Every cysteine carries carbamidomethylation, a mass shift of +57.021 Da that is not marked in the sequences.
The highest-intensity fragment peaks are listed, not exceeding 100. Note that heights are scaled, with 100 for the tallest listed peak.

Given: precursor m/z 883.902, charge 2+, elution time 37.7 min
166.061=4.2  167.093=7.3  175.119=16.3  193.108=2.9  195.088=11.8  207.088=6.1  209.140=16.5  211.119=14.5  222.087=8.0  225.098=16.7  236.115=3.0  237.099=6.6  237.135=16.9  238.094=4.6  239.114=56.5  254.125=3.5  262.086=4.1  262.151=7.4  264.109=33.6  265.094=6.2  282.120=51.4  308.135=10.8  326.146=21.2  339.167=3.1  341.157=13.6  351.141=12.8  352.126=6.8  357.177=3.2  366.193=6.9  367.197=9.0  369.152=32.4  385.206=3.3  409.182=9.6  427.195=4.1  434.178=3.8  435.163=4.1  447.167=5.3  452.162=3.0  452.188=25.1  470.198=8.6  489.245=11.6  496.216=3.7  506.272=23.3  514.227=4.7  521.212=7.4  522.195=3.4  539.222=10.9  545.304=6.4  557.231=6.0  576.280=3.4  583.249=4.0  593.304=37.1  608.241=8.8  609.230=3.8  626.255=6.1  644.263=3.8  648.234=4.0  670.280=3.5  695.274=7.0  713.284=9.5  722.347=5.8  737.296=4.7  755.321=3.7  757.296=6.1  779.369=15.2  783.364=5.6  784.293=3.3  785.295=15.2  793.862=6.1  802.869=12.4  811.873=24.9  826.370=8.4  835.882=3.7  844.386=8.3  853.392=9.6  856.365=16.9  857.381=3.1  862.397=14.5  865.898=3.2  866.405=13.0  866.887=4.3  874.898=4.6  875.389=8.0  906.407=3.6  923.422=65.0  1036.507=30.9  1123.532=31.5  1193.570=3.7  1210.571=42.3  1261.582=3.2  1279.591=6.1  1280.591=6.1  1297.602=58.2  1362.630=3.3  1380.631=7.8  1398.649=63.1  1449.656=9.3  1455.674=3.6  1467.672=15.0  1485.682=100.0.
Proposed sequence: (+43.01)-THSTSSSLGSGESPFSR (0.99)
Formula: C71H111N23O30; Calculated monoisotopic mass: 1765.7867 Da; Share of listed intensity explained: 69%; Protein: Protein NDRG3 (NDRG3, Q9UGV2); Protein positions: 329-345; Species: Homo sapiens; Order taken from the database: P14-F15
Peak identities:
y1: 175.119
y2: 262.151
y4: 506.272
y5: 593.304
y6: 722.347
y7: 779.369
y8: 866.405
y9: 923.422
y10: 1036.507
y11: 1123.532
y12: 1210.571
y13: 1297.602
y14: 1398.649
y15: 1485.682
y16++: 811.873
b2: 282.120
b3: 369.152
b4: 470.198
b5: 557.231
b6: 644.263
b8: 844.386
y4-NH3: 489.245
y5-NH3: 576.280
y13-H2O: 1279.591
y14-H2O: 1380.631
y15-H2O: 1467.672
y16-H2O++: 802.869
b2-H2O: 264.109
b3-H2O: 351.141
b4-H2O: 452.188
b5-H2O: 539.222
b6-H2O: 626.255
b7-H2O: 713.284
b8-H2O: 826.370
b11-H2O++: 514.227
a2: 254.125
a3: 341.157
prec-H2O++: 874.898
prec-NH3++: 875.389
internal HS-H2O: 207.088
internal HS: 225.098
internal HST-H2O: 308.135
internal HST: 326.146
y13-H2O isotope: 1280.591

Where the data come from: Species sampled: Homo sapiens. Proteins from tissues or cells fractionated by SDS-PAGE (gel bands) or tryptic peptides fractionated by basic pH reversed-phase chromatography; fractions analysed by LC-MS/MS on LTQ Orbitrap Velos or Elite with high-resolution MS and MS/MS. The sample: clinical group: histologically normal; time: adult; material: CD4+ T cells; extract: basic reversed-phase peptide fractionation; method: basic reversed-phase fractionation, LTQ Orbitrap Elite; fraction: 15. The proteins had been digested by trypsin. Fragmentation by HCD.